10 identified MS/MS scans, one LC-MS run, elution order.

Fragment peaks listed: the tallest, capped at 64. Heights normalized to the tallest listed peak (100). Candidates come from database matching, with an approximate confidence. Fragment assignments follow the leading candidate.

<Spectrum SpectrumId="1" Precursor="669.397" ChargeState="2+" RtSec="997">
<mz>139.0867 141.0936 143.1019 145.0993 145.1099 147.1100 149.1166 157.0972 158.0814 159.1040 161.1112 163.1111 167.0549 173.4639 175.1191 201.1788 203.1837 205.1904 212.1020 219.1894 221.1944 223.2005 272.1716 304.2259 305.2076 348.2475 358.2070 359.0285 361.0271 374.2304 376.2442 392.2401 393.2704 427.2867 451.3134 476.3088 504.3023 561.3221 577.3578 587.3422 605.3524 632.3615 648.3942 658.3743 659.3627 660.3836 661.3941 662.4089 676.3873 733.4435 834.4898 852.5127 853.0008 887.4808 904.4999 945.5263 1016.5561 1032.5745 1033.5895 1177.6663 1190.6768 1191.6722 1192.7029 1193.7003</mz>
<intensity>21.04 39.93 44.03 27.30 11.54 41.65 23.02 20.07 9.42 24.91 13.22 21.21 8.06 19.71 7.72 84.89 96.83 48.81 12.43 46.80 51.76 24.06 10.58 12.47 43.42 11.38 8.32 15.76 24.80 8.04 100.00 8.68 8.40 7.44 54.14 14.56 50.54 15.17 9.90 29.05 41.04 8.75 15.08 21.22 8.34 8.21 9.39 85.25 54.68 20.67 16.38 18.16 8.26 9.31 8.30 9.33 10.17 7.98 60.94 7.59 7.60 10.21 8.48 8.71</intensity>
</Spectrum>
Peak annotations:
* 451.3134 = y1+
* 662.4089 = y3+
* 733.4435 = y4+
* 834.4898 = y5+
* 376.2442 = b1+
* 504.3023 = b2+
* 605.3524 = b3+
* 676.3873 = b4+
* 887.4808 = b6+
* 945.5263 = y6-NH3+
* 587.3422 = b3-H2O+
* 658.3743 = b4-H2O+
* 659.3627 = b4-NH3+
* 348.2475 = a1+
* 476.3088 = a2+
* 577.3578 = a3+
* 648.3942 = a4+
* 305.2076 = whole tag
Likeliest peptide: [+304.2054]-AQTAPNK[+304.2054] [99%]
Monoisotopic mass: 1336.7924 Da
Matched intensity: 37%
Stretches of unproven order: P5-N6

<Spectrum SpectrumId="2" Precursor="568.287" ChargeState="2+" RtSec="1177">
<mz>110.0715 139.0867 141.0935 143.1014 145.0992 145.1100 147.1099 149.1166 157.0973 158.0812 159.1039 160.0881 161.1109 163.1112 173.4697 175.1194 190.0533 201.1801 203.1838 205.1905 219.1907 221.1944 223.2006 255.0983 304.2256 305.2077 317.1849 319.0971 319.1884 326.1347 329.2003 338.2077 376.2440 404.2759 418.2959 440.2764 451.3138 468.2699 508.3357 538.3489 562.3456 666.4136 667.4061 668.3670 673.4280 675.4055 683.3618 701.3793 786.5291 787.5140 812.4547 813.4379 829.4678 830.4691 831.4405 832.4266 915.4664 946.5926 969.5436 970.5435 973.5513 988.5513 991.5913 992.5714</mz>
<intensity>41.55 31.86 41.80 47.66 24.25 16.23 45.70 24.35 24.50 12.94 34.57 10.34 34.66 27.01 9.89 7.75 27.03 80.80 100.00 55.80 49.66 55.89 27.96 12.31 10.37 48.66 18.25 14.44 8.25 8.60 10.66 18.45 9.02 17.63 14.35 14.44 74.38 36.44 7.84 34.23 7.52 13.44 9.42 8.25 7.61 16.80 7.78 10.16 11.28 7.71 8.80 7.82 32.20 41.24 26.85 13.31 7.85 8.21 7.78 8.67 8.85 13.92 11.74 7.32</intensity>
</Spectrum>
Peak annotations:
* 451.3138 = y1+
* 538.3489 = y2+
* 675.4055 = y3+
* 190.0533 = b1+
* 319.0971 = b2+
* 255.0983 = b2-CH4SO+
* 326.1347 = b3-CH4SO+
* 110.0715 = imm. H
Likeliest peptide: [+42.0106]-M[+15.9949]EAAHSK[+304.2054] [90%]
Monoisotopic mass: 1134.5646 Da
Matched intensity: 15%
Stretches of unproven order: none

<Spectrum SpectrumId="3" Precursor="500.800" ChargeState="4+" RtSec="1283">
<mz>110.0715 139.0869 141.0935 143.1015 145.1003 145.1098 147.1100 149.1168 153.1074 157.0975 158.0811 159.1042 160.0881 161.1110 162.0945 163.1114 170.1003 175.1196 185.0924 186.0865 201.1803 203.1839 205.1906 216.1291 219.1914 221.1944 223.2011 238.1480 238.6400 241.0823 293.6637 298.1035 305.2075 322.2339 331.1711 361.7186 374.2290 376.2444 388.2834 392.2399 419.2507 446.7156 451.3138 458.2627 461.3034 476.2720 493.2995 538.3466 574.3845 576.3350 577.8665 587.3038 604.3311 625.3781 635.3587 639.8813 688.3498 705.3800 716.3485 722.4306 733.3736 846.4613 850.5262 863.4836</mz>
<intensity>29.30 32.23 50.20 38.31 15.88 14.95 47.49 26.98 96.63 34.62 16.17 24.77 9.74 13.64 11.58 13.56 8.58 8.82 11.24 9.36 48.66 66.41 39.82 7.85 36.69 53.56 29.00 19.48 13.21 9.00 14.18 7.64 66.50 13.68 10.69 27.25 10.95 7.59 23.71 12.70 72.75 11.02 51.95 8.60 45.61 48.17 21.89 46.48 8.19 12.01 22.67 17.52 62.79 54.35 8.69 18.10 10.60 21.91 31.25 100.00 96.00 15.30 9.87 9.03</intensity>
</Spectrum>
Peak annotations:
* 451.3138 = y1+
* 538.3466 = y2+
* 625.3781 = y3+
* 722.4306 = y4+
* 361.7186 = y4++
* 577.8665 = y5++
* 419.2507 = b1+
* 476.2720 = b2+
* 604.3311 = b3+
* 733.3736 = b4+
* 846.4613 = b5+
* 639.8813 = b6++
* 458.2627 = b2-H2O+
* 587.3038 = b3-NH3+
* 716.3485 = b4-NH3+
* 576.3350 = a3+
* 705.3800 = a4+
Likeliest peptide: [+304.2054]-NGQEIK[+304.2054]PSSK[+304.2054] [99%]
Monoisotopic mass: 1999.1830 Da
Matched intensity: 38%
Stretches of unproven order: none

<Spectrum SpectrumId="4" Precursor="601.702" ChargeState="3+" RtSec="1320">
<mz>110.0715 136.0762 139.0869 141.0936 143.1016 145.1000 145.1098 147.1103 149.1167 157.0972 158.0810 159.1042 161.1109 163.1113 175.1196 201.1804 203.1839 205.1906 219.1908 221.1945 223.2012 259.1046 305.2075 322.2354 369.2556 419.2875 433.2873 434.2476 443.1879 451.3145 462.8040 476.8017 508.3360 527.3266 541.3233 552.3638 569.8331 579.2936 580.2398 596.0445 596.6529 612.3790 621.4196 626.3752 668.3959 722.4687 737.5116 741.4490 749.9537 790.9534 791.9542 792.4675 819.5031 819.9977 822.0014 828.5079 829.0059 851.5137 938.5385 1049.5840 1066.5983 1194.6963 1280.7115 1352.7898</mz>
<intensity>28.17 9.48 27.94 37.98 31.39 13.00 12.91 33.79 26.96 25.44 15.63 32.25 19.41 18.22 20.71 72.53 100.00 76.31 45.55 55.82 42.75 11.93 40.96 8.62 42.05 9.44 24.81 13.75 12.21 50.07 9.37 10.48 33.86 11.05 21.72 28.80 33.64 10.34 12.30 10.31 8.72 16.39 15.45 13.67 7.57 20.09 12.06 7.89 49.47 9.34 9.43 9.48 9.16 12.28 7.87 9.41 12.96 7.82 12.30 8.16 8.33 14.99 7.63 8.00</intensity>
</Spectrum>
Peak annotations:
* 451.3145 = y1+
* 552.3638 = y2+
* 722.4687 = y4+
* 851.5137 = y5+
* 938.5385 = y6+
* 1066.5983 = y7+
* 737.5116 = b1+
* 369.2556 = b1++
* 433.2873 = b2++
* 476.8017 = b3++
* 541.3233 = b4++
* 569.8331 = b5++
* 626.3752 = b6++
* 1352.7898 = b7+
Likeliest peptide: [+304.2054]-K[+304.2054]QSEGLTK[+304.2054] [99%]
Monoisotopic mass: 1802.1030 Da
Matched intensity: 20%
Stretches of unproven order: none

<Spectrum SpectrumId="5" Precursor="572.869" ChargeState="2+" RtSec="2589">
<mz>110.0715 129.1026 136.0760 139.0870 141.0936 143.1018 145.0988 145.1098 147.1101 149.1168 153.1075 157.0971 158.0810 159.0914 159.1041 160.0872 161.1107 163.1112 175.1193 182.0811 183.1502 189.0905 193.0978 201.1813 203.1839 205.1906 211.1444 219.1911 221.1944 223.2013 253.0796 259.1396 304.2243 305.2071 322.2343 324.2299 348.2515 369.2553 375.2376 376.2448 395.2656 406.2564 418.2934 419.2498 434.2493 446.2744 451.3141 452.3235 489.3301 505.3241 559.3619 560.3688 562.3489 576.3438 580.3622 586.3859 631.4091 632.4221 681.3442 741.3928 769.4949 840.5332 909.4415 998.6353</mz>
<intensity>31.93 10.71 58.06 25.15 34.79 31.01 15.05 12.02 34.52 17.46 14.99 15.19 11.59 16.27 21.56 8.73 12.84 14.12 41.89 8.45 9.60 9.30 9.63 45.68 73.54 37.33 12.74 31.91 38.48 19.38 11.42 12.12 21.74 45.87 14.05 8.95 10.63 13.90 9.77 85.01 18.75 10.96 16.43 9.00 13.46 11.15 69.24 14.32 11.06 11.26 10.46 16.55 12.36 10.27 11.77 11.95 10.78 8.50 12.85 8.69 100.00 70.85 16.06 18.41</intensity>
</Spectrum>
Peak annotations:
* 175.1193 = y1+
* 375.2376 = y3+
* 446.2744 = y4+
* 559.3619 = y5+
* 769.4949 = y7+
* 376.2448 = b1+
* 586.3859 = b3+
* 259.1396 = y2-NH3+
* 348.2515 = a1+
* 324.2299 = PII internal
* 395.2656 = PIIA internal
Likeliest peptide: [+304.2054]-APIIAVTR [98%]
Monoisotopic mass: 1143.7282 Da
Matched intensity: 22%
Stretches of unproven order: P2-I3, V6-T7

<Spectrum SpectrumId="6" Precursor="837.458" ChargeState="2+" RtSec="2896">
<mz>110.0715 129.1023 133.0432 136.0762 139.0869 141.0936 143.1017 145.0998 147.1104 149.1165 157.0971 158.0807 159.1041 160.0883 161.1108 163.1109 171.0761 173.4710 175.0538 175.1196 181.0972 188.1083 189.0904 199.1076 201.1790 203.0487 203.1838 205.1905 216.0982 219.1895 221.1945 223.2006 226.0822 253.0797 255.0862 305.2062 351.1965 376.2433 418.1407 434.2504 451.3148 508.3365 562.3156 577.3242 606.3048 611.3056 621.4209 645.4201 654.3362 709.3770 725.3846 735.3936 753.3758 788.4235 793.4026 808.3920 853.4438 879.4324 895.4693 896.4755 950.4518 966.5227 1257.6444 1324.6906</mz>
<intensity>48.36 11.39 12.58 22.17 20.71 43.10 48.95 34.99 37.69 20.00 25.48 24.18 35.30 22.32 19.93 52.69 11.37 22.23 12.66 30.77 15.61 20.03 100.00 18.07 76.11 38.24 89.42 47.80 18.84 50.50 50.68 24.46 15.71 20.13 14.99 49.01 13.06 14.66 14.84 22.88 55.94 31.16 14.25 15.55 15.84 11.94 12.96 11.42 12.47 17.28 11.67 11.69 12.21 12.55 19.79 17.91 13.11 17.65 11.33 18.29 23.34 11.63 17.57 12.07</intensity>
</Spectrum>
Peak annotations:
* 451.3148 = y1+
* 434.2504 = b1+
* 562.3156 = b2+
* 709.3770 = b3+
* 895.4693 = b4+
Likeliest peptide: [+304.2054]-EQFWEQAK[+304.2054] [90%]
Monoisotopic mass: 1672.9034 Da
Matched intensity: 7%
Stretches of unproven order: E5-A7

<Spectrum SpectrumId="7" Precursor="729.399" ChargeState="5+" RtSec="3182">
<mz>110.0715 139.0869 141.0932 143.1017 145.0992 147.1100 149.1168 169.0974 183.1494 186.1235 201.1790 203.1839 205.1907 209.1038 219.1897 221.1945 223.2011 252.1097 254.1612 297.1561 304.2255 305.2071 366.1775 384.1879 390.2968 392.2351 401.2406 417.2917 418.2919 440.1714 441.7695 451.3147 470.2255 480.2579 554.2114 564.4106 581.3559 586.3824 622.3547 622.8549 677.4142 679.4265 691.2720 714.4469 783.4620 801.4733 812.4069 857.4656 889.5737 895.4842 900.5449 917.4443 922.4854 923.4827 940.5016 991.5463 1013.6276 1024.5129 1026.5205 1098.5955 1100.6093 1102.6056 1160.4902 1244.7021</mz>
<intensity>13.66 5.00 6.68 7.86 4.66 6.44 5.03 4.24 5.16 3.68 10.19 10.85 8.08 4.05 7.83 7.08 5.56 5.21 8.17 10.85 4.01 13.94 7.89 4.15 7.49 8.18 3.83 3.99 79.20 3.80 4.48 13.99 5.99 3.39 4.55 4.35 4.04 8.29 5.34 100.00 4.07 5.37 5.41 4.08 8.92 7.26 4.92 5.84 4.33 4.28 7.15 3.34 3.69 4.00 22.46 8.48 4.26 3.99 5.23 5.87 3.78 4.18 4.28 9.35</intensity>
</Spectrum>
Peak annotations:
* 451.3147 = y1+
* 991.5463 = y5+
* 1244.7021 = y7+
* 622.8549 = y7++
* 857.4656 = y12++
* 418.2919 = b1+
* 586.3824 = b3+
* 714.4469 = b4+
* 801.4733 = b5+
* 900.5449 = b6+
* 1013.6276 = b7+
* 783.4620 = b5-H2O+
* 390.2968 = a1+
* 169.0974 = PA internal
* 209.1038 = HA internal
* 252.1097 = HN internal
* 254.1612 = PR internal
* 297.1561 = PAQ internal
* 384.1879 = PAQS internal
* 440.1714 = HAC[+57.0215]A internal
* 470.2255 = PTGVD internal
* 480.2579 = PRPE internal
* 110.0715 = imm. H
Likeliest peptide: [+304.2054]-IPAQSVILLHAC[+57.0215]AHNPTGVDPRPEQWK[+304.2054] [90%]
Monoisotopic mass: 3641.9714 Da
Matched intensity: 57%
Stretches of unproven order: P2-A3, L8-N15, P16-D20, P21-R22, P23-W26

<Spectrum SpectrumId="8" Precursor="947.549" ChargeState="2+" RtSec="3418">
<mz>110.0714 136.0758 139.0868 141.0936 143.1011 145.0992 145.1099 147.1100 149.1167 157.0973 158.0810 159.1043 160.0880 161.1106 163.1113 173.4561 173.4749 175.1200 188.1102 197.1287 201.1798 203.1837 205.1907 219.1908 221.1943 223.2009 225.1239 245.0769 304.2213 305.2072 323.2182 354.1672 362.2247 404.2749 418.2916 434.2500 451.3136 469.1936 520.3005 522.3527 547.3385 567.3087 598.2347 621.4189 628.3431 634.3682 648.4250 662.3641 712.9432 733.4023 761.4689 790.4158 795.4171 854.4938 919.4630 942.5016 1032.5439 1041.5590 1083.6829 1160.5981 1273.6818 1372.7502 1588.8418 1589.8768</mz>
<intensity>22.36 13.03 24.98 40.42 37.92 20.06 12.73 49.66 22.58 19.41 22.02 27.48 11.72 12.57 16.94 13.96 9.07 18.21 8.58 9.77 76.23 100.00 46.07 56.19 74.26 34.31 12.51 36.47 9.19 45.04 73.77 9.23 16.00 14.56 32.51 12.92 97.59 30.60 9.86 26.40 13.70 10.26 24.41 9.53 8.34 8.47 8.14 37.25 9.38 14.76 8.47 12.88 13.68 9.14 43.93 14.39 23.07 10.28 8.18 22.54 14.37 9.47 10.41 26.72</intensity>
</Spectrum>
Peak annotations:
* 451.3136 = y1+
* 522.3527 = y2+
* 621.4189 = y3+
* 418.2916 = b1+
* 547.3385 = b2+
* 662.3641 = b3+
* 733.4023 = b4+
* 790.4158 = b5+
* 919.4630 = b6+
* 1032.5439 = b7+
* 1160.5981 = b8+
* 1273.6818 = b9+
* 1372.7502 = b10+
* 634.3682 = a3+
Likeliest peptide: [+304.2054]-LEDAGEIQLVAK[+304.2054] [99%]
Monoisotopic mass: 1893.1033 Da
Matched intensity: 23%
Stretches of unproven order: none

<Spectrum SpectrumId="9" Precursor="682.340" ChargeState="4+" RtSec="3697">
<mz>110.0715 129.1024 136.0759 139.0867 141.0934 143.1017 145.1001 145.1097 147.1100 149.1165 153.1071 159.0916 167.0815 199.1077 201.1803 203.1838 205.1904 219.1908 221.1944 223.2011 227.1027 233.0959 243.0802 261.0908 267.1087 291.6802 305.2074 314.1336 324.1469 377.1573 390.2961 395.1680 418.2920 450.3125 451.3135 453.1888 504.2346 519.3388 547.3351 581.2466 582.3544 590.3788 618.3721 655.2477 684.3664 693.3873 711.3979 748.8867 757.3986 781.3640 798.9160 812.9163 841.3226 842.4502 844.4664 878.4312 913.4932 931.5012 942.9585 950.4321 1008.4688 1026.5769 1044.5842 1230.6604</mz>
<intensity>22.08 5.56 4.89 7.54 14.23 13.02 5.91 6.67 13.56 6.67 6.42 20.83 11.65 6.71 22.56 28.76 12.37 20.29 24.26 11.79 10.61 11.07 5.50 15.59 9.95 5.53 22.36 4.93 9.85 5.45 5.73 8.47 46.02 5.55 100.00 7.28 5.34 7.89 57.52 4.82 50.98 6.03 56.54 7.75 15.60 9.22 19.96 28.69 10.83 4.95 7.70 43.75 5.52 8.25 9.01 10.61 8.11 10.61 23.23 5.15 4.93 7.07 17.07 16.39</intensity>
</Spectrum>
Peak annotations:
* 451.3135 = y1+
* 582.3544 = y2+
* 291.6802 = y2++
* 711.3979 = y3+
* 842.4502 = y4+
* 418.2920 = b1+
* 547.3351 = b2+
* 618.3721 = b3+
* 844.4664 = b5+
* 931.5012 = b6+
* 1044.5842 = b7+
* 1230.6604 = b8+
* 684.3664 = b9++
* 748.8867 = b10++
* 812.9163 = b11++
* 878.4312 = b12++
* 942.9585 = b13++
* 1008.4688 = b14++
* 693.3873 = y3-H2O+
* 913.4932 = b6-H2O+
* 1026.5769 = b7-H2O+
* 390.2961 = a1+
* 519.3388 = a2+
* 590.3788 = a3+
* 199.1077 = PE-CO internal
* 227.1027 = PE internal
* 233.0959 = ME-CO internal
* 243.0802 = ME-H2O internal
* 261.0908 = ME internal
* 267.1087 = HE internal
* 314.1336 = PES internal
* 377.1573 = HEQ-H2O internal
* 395.1680 = HEQ internal
* 453.1888 = WHE internal
* 581.2466 = WHEQ internal
* 110.0715 = imm. H
* 159.0916 = imm. W
Likeliest peptide: [+304.2054]-LEAPESIWHEQMEMEMK[+304.2054] [99%]
Monoisotopic mass: 2725.3375 Da
Matched intensity: 70%
Stretches of unproven order: P4-E5

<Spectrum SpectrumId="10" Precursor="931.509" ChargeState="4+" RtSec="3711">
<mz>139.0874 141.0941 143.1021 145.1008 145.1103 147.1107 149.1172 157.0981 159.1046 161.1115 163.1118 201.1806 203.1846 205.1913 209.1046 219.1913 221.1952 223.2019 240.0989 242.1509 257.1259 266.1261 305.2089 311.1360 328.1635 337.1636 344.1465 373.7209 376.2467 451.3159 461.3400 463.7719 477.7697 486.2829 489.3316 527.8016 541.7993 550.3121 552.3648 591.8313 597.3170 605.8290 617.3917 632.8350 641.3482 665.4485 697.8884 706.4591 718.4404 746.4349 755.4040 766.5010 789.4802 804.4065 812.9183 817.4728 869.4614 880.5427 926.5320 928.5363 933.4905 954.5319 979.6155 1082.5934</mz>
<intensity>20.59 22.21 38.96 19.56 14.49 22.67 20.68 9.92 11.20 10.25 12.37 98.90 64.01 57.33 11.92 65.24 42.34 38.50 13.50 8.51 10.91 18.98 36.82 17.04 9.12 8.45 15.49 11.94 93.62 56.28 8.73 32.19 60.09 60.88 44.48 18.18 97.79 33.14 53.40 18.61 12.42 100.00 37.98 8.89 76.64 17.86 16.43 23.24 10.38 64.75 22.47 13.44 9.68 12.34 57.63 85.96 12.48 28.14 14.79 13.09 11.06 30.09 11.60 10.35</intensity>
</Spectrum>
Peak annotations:
* 451.3159 = y1+
* 376.2467 = b1+
* 489.3316 = b2+
* 617.3917 = b3+
* 746.4349 = b4+
* 817.4728 = b5+
* 954.5319 = b6+
* 477.7697 = b6++
* 1082.5934 = b7+
* 541.7993 = b7++
* 605.8290 = b8++
* 597.3170 = b8-NH3++
* 461.3400 = a2+
* 718.4404 = a4+
* 789.4802 = a5+
* 926.5320 = a6+
* 337.1636 = AHQ internal
* 344.1465 = LDD internal
Likeliest peptide: [+304.2054]-ALQEAHQQTLDDLQAEEDK[+304.2054]VNSLSK[+304.2054] [90%]
Monoisotopic mass: 3721.9891 Da
Matched intensity: 38%
Stretches of unproven order: T9-S24

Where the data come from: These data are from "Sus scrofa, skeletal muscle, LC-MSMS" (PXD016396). Sample organism: Sus scrofa domesticus. Recorded for this sample: run type: fraction series; strain: Duroc x Landrace x Large White crossbred; material: longissimus dorsi skeletal muscle; multiplexed diets: control (1.31% lysine), lysine deficiency (0.83% lysine), lysine rescue, pooled reference; fraction: 10. The proteins had been digested by trypsin. For these measurements the instrument was Orbitrap Fusion and fragmentation was done by HCD.